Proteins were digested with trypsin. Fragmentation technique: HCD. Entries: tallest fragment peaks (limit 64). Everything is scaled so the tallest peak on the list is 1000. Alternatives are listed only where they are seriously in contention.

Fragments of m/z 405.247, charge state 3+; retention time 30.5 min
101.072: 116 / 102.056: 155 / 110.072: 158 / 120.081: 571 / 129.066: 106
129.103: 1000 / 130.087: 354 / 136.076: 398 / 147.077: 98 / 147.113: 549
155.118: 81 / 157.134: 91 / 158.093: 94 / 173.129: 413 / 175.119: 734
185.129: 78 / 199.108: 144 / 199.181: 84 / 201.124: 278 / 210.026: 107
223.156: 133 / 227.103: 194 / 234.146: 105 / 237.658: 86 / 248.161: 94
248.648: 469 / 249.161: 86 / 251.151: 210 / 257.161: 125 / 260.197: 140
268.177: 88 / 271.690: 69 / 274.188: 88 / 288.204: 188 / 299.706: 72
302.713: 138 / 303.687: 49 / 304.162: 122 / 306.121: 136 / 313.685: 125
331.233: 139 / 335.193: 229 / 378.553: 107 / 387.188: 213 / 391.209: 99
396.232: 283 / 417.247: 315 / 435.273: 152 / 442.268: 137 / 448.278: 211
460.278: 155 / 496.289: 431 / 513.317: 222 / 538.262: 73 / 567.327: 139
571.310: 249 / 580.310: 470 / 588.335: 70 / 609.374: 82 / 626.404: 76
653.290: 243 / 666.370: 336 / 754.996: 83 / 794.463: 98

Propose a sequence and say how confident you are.
KRLDIQEALK, good

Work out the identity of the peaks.
y1-H2O 129.103
y1 147.113
b4-NH3++ 248.648
b4-NH3 496.289
y1-NH3 130.087
y5-NH3 571.310
b4 513.317
Imm-E 102.056
y4 460.278
y2 260.197
y3 331.233
y4-H2O 442.268
b4++ 257.161
Imm-Q 101.072
b2-NH3 268.177
b5-NH3 609.374
b5 626.404
y5 588.335

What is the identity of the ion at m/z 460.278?
m/z: 460.278 | Ion: y4 | Description: the last 4 residues (EALK), charge 1+